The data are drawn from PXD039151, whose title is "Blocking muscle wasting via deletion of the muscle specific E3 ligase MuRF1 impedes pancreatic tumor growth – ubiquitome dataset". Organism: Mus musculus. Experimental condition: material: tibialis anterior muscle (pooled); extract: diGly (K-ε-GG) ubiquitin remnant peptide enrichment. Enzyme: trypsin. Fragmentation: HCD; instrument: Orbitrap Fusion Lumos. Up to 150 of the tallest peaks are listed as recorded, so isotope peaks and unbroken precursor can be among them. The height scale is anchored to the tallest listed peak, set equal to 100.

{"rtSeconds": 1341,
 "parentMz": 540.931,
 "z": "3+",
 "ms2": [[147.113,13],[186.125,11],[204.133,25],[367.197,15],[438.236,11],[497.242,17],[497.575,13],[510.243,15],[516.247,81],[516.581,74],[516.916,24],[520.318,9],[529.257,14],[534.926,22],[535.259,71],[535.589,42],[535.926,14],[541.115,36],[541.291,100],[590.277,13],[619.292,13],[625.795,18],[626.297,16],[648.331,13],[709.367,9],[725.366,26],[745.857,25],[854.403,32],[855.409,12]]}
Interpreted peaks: y1+ (147.113), y2+ (204.133), y3+ (367.197), y4+ (438.236), y6+ (725.366), y7+ (854.403), y10++ (590.277), y11++ (625.795), y2-H2O+ (186.125), b10-NH3++ (619.292), prec-H2O+++ (534.926), prec-NH3+++ (535.259), prec-NH3+++ isotope (535.589), prec-NH3+++ 2nd isotope (535.926), y11++ isotope (626.297), y7+ isotope (855.409)
Possible sequences:
  QK[+114.0429]ASTHETWAYGK	near certain
PTMs: a diglycine remnant of ubiquitin on K2
Monoisotopic mass: 1619.7692 Da
Explained intensity: 45%
Protein: Alpha-actinin-2 (Actn2, Q9JI91)
Taxon: Mus musculus
Precursor neutral mass: 1619.771 Da
Residues whose order the peaks leave open: Q1-K2, S4-H6, T8-W9